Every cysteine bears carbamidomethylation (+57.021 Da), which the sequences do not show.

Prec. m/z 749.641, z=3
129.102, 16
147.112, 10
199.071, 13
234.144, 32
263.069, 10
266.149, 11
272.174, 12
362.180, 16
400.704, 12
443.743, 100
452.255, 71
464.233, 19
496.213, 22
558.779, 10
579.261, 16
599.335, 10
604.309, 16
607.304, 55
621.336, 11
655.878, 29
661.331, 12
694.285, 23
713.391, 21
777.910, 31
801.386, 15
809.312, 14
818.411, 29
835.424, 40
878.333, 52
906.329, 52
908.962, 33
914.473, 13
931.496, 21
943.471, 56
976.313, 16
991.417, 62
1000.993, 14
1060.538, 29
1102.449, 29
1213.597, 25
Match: QLHLEGAS(ph)LELS(ph)DDDTESK
Match probability: 0.99
Theoretical neutral mass: 2245.9029 Da | Share of listed intensity explained: 34% | Bond coverage: 8 of 18 | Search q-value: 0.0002 | From protein: Myosin-10 (MYH10, P35580) | Observed mass: 2245.901 Da | Residues whose order the peaks leave open: Q1-E5, G6-L11, T16-E17
Ion assignments: 991.42 y9-H3PO4; 234.14 y2; 818.41 b8-H3PO4; 1060.54 b10-H3PO4; 694.29 y6; 496.21 y9-H3PO4(2+); 931.50 b9-H3PO4; 464.23 y4; 604.31 b5-NH3; 579.26 y5; 976.31 y8; 129.10 y1-H2O; 362.18 b3-NH3; 809.31 y7; 661.33 b6-NH3; 621.34 b5; 147.11 y1

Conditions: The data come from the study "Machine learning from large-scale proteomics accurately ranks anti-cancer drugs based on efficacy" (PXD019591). Biological source: Homo sapiens. Experimental condition: material: cancer cell line. Peptides were produced with trypsin as the protease. Acquisition instrument: Q Exactive Plus.